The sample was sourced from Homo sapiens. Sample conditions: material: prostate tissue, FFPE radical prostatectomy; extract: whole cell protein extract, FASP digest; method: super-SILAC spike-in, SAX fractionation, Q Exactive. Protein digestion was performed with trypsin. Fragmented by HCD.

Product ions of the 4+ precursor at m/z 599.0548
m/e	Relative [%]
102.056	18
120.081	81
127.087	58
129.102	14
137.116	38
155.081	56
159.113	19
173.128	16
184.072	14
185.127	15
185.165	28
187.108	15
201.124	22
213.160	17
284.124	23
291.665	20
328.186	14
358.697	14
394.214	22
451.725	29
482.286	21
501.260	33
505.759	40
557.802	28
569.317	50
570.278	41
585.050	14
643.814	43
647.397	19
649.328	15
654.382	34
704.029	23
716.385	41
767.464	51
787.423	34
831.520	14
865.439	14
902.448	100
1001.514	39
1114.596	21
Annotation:
102.056 immonium E
120.081 immonium F
127.087 a2
155.081 b2
159.113 internal-SV-CO
185.165 internal-VL-CO
187.108 internal-SV
213.160 internal-VL
284.124 b3
328.186 internal-LVD
358.697 y6++
394.214 y7++
451.725 y8++
482.286 y4
501.260 y9++
557.802 y10++
569.317 y5
704.029 y18+++
716.385 y6
787.423 y7
902.448 y8
1001.514 y9
1114.596 y10
Assignment: GPEFTREFESVLVDAFSHVAR (confidence 0.90)
Molecular formula: C108H161N29O33; Theoretical neutral mass: 2392.1812 Da; Precursor mass error: +3.7 ppm; Intensity explained: 65%; Cleavages seen: 9 of 20; Order not fixed by the main ion series: G1-P2, F4-V11, H18-R21